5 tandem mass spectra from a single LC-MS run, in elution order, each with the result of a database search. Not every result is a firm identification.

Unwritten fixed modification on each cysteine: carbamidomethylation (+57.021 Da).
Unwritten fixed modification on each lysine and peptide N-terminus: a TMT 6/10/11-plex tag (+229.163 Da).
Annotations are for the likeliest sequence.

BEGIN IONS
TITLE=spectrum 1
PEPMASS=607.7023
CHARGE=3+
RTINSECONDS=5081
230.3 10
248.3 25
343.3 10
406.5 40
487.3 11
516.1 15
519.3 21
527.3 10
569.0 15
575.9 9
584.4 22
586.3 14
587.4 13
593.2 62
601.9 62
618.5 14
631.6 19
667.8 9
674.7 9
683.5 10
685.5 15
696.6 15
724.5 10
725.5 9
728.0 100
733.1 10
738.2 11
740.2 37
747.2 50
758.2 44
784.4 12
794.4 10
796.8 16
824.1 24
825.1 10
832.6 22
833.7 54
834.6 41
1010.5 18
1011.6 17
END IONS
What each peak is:
  487.3 y5
  586.3 y6 +V
  685.5 y7 +V
  784.4 y8 +V
  1010.5 y10 +PE
  683.5 y13²⁺ +AQR
  740.2 y14²⁺ +L
  527.3 b3 +LLA
  406.5 b5²⁺ +QR
  519.3 b7²⁺ +PE
  569.0 b8²⁺ +V
  618.5 b9²⁺ +V
  667.8 b10²⁺ +V
  696.6 b11²⁺ +G
  747.2 b12²⁺ +T
  824.1 b14²⁺ +PG
  794.4 b5-NH3
  343.3 b1 or y7²⁺
  601.9 p-H2O³⁺
Ranking:
1. LLAQRPEVVVGTPGR, 99%
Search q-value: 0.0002

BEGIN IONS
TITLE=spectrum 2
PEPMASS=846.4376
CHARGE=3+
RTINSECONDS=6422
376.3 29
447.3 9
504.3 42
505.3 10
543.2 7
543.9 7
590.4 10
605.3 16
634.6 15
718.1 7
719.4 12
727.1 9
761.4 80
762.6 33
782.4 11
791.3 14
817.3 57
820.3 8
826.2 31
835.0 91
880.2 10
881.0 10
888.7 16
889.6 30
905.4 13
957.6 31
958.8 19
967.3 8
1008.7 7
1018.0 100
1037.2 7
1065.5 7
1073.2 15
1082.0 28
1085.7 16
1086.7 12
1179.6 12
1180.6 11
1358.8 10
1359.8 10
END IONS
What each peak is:
  376.3 y1 +K
  447.3 y2 +A
  504.3 y3 +G
  605.3 y4 +T
  719.4 y5 +N
  905.4 y7 +AD
  1065.5 y8 +C
  1179.6 y9 +N
  590.4 y9²⁺
  727.1 y11²⁺ +CI
  791.3 y13²⁺ +GA
  761.4 b5
  957.6 b7 +PV
  1085.7 b9 +GA
  543.2 b9²⁺
  1358.8 b11 +CI
  817.3 b13²⁺ +NC
  967.3 b16²⁺ +ADN
  1082.0 b19²⁺ +TGA
  718.1 y11-H2O²⁺
  1008.7 b17-H2O²⁺
  1037.2 b18-H2O²⁺
  505.3 y3 M+1
  1086.7 b9 M+1
  1180.6 y9 M+1
  1359.8 b11 M+1
Ranking:
1. ITM(+15.99)GLPVGACINCADNTGAK, 99%
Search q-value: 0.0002

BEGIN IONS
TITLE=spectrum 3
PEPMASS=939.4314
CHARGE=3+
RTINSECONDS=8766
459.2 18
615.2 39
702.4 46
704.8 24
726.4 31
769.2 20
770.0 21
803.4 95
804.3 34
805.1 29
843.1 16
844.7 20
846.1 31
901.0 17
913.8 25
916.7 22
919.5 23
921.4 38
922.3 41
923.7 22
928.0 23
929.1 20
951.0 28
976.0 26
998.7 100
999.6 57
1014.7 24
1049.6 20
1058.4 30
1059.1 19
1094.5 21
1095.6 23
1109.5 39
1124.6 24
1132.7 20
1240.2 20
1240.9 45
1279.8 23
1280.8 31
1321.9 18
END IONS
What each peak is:
  615.2 y4
  702.4 y5 +S
  803.4 y6 +T
  1132.7 y9 +DTI
  922.3 b5
  1094.5 b7 +TA
  843.1 b12²⁺
  951.0 b14²⁺ +DT
  1058.4 b16²⁺ +IT
  1240.2 b19²⁺ +SNY
  1321.9 b20²⁺ +Y
  998.7 b15-H2O²⁺
  704.8 y11²⁺ or b10²⁺
  769.2 y12²⁺ or b11²⁺
  1279.8 y10 or b9
  804.3 y6 M+1
Ranking:
1. MM(+15.99)LWDTAGQEEFDTITSNYYR, 65%
2. M(+15.99)MLWDTAGQEEFDTITSNYYR, 25%

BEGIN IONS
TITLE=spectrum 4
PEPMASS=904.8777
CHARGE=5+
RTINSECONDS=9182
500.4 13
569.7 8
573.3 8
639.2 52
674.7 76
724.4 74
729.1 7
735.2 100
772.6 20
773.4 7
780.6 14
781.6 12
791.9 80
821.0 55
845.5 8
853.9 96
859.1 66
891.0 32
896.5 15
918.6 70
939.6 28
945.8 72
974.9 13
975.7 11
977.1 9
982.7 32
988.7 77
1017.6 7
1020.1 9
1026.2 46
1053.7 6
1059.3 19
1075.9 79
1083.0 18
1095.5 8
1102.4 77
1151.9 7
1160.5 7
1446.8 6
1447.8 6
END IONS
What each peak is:
  772.6 y19³⁺
  896.5 y23³⁺
  845.5 b6
  1017.6 b8 +TA
  573.3 b9²⁺ +Q
  1446.8 b12 +MAV
  780.6 b13²⁺ +L
  974.9 b16²⁺ +QFI
  1160.5 b20²⁺
  1447.8 b26-H2O²⁺
Ranking:
1. VAMQDATAQMAVLQFINSGLPQTAVPATVHCDHLIDAK, 60%

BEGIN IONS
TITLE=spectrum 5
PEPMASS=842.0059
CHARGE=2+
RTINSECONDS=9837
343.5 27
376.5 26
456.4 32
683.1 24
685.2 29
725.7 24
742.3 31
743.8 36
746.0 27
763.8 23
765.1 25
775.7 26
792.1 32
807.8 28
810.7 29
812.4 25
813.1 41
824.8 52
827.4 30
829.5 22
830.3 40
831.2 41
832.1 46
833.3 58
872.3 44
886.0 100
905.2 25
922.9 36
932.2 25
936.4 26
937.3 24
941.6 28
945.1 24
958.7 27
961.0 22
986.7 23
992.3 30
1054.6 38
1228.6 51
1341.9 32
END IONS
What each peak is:
  742.3 y7
  986.7 y9 +DE
  343.5 b1 +I
  456.4 b2 +L
  812.4 b6
  941.6 b7 +E
  1054.6 b8 +L
  833.3 p-H2O²⁺
Ranking:
1. ILGALDELQAALAR, 35%

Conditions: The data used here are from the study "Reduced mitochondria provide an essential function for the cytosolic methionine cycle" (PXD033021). Species: Paratrimastix pyriformis. Conditions of this sample: material: cells; tmt channels: differential centrifugation subcellular fractions (LOPIT). Digest: trypsin. Instrument: Orbitrap Fusion; fragmentation: CID. Fragment m/z values are accurate only to about 0.5.